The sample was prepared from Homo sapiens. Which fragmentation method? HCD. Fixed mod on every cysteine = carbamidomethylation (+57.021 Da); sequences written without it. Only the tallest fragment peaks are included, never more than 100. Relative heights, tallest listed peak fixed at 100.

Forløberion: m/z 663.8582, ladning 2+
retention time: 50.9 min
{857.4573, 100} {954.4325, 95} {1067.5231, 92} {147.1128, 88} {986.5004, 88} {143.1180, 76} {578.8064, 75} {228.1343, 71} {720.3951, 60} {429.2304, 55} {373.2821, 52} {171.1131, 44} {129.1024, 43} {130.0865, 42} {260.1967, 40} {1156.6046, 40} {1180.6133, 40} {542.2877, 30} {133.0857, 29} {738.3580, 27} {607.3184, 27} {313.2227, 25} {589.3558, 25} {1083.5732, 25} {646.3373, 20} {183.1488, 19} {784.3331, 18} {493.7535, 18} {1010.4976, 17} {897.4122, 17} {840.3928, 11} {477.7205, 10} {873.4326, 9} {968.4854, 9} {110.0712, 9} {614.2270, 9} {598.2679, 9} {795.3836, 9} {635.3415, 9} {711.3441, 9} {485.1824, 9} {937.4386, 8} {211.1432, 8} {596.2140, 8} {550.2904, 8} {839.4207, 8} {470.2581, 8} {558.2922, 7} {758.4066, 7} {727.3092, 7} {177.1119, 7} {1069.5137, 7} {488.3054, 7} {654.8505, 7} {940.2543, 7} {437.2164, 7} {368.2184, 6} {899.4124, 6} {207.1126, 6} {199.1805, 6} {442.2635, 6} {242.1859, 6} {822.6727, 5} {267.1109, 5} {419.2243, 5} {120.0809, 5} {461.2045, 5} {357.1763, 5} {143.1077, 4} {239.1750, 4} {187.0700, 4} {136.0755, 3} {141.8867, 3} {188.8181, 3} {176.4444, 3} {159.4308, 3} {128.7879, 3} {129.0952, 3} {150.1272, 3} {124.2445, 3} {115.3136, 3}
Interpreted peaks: y1 = 147.1128, y2 = 260.1967, y3 = 373.2821, y4 = 488.3054, y5 = 589.3558, y6 = 720.3951, y7 = 857.4573, y7^2 = 429.2304, y8 = 986.5004, y8^2 = 493.7535, y9^2 = 550.2904, y10 = 1156.6046, y10^2 = 578.8064, y11^2 = 635.3415, b2 = 171.1131, b3 = 228.1343, b5 = 470.2581, b6 = 607.3184, b7 = 738.3580, b8 = 839.4207, b9 = 954.4325, b9^2 = 477.7205, b10 = 1067.5231, b11 = 1180.6133, y1-18 = 129.1024, y1-17 = 130.0865, y2-18 = 242.1859, y8-18 = 968.4854, a2 = 143.1180, a5 = 442.2635, prec-18^2 = 654.8505, EH internal = 267.1109, GLEH internal = 437.2164, MTDL internal = 461.2045, HMTD internal = 485.1824, imm(H) = 110.0712
Call: GLGLEHMTDLLK (99%)
Elemental formula: C58H99N15O18S
Theoretical neutral mass: 1325.7013 Da
Explained intensity: 76%
Cleavages seen: 11 of 11
Protein: Ankyrin repeat, SAM and basic leucine zipper domain-containing protein 1 (ASZ1, Q8WWH4)
Location: 285-296
Protein's organism: Homo sapiens
Residues whose order the peaks leave open: none